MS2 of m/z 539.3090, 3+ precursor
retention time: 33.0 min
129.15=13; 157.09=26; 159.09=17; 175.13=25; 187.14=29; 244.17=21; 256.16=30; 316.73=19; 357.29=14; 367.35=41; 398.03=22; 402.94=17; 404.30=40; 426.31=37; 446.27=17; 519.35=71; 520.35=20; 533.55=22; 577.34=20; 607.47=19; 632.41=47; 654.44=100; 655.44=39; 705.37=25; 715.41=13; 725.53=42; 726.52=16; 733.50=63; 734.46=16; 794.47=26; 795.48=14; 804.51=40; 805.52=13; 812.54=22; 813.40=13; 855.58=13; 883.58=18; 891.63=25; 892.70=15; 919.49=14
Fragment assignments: [(129.15, "a1"), (157.09, "y1-18"), (175.13, "y1"), (256.16, "b2"), (316.73, "y5(2+)"), (367.35, "y6(2+)"), (402.94, "y7(2+)"), (404.30, "y3"), (426.31, "b4"), (446.27, "y8(2+)"), (519.35, "y4"), (520.35, "y4 13C"), (533.55, "precursor-18(3+)"), (632.41, "y5"), (654.44, "b6"), (655.44, "b6 13C"), (715.41, "y6-18"), (725.53, "b7"), (726.52, "b7 13C"), (733.50, "y6"), (734.46, "y6 13C"), (794.47, "b8-18"), (795.48, "b8-18 13C"), (804.51, "y7"), (805.52, "y7 13C"), (812.54, "b8"), (813.40, "b8 13C"), (883.58, "b9"), (891.63, "y8"), (892.70, "y8 13C")]
Possible peptides:
1. RVIGIDASATIDKTR [secure, 99%]
Theoretical neutral mass: 1614.9053 Da
Intensity explained: 82%
Backbone bonds with an ion: 10 of 14
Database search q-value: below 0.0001
Source protein: 1-aminocyclopropane-1-carboxylate deaminase (MSMEG_6740, A0R710)
Protein's organism: Mycolicibacterium smegmatis
Observed mass: 1614.905 Da
Residues the ladder does not order: R1-V2, I3-G4, I5-D6, K13-T14

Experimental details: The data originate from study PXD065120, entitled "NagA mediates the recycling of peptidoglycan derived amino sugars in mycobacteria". Biological source: Mycolicibacterium smegmatis. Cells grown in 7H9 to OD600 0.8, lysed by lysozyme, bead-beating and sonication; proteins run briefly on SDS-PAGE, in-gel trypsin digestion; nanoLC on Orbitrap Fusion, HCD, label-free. Sample details: material: whole cells; medium: Middlebrook 7H9; time: mid-exponential phase (OD600 0.8); genotype: wild type. Peptides were produced with trypsin as the protease. Data were collected on Orbitrap Fusion. MS2 resolution: low (0.5 m/z tolerance).